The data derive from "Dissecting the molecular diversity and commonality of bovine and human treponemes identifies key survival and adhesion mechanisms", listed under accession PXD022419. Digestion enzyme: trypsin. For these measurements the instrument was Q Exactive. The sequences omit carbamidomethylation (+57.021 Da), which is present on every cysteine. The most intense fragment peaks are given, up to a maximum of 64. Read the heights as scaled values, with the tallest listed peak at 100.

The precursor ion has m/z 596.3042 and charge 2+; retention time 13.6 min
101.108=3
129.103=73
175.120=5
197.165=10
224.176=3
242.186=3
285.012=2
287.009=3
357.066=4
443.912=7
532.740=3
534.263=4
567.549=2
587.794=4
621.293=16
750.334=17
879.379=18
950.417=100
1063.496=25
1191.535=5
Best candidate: KLAEESSSQGR, probability 99%
Mods: none
Elemental formula: C47H82N16O20
Mass error: +4.0 ppm
Interpreted peaks:
950.417 → y9
1063.496 → y10
879.379 → y8
750.334 → y7
621.293 → y6
175.120 → y1
534.263 → y5
587.794 → p-NH3 2+
242.186 → b2
224.176 → b2-H2O
101.108 → a1